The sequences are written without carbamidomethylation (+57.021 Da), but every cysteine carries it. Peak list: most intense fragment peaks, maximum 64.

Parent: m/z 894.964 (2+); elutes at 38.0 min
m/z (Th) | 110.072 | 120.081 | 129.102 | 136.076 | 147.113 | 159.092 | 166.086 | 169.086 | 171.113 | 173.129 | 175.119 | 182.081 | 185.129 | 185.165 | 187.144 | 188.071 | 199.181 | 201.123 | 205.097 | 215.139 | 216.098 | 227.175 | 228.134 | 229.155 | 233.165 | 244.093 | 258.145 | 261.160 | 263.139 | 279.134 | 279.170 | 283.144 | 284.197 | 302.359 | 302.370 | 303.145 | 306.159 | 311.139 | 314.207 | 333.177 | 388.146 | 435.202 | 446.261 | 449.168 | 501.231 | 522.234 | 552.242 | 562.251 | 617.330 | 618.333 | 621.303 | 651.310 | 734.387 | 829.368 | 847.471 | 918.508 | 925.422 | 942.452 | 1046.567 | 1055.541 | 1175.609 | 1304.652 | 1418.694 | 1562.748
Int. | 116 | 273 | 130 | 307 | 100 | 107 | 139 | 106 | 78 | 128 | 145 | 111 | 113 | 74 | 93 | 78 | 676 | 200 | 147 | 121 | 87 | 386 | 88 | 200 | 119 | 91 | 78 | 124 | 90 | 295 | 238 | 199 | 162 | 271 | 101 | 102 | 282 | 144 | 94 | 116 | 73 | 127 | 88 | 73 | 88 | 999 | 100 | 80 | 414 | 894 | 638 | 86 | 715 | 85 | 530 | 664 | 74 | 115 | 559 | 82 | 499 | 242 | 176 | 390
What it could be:
1) ILGSNEEQALLVSEMR (0.99)
Modified residues: none
Molecular formula: C75H129N21O27S
Monoisotopic mass: 1787.9087 Da
Explained intensity: 56%
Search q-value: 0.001
Protein: LPS-assembly lipoprotein LptE (lptE, A0A2S6EZ63)
Taxon: Legionella pneumophila
Precursor neutral mass: 1787.913 Da
Explained peaks: {"y_1": 175.119, "y_2": 306.159, "y_3": 435.202, "y_4": 522.234, "y_5": 621.303, "y_6": 734.387, "y_7": 847.471, "y_8": 918.508, "y_9": 1046.567, "y_10": 1175.609, "y_11": 1304.652, "y_12": 1418.694, "y_14": 1562.748, "b_2": 227.175, "b_3": 284.197, "b_9": 942.452, "b_10": 1055.541, "b_9-NH3": 925.422, "a_2": 199.181, "LG internal": 171.113, "AL internal": 185.129, "NE-CO internal": 216.098, "NE internal": 244.093, "LGS internal": 258.145, "GSNE internal": 388.146}

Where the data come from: Organism: Legionella pneumophila. For digestion, trypsin was used. MS/MS on Q Exactive, fragmentation by HCD.